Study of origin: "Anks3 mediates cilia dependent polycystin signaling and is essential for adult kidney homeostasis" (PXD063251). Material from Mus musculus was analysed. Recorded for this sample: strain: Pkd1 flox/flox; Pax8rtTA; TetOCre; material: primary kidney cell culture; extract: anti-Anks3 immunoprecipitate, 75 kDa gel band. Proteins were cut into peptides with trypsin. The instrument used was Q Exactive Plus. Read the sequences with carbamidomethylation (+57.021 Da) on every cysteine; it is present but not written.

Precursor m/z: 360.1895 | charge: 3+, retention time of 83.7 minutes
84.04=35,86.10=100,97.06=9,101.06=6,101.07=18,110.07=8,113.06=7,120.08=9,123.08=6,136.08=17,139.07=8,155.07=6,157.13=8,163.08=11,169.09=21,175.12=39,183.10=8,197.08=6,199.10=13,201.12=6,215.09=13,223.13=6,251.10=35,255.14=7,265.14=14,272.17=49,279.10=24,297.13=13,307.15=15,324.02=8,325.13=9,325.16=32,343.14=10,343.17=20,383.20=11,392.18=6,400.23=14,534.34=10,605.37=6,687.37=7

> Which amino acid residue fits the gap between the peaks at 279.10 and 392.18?
Observed 113.08, residue mass 113.08, matched to leucine or isoleucine (L/I).

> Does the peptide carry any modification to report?
None.

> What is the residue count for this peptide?
The peptide has 9 residues.

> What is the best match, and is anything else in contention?
DYLSSLQPR
Match confidence: high

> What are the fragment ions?
Imm-Q-NH3 at 84.04, Imm-L/I at 86.10, Imm-Q at 101.07, Imm-Y at 136.08, y1 at 175.12, int LS at 201.12, a2 at 251.10, y2-NH3 at 255.14, y2 at 272.17, b2 at 279.10, y3-NH3 at 383.20, b3 at 392.18, y3 at 400.23, y6 at 687.37

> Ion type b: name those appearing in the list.
b2 and b3.

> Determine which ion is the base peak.
The ion observed at m/z 86.10 is Imm-L/I. It represents the immonium ion of leucine or isoleucine.

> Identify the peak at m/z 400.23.
m/z 400.23 = y3; the last 3 residues (QPR), charge 1+.

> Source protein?
THO complex subunit 5 homolog (Thoc5, Q8BKT7), residues 224 to 232.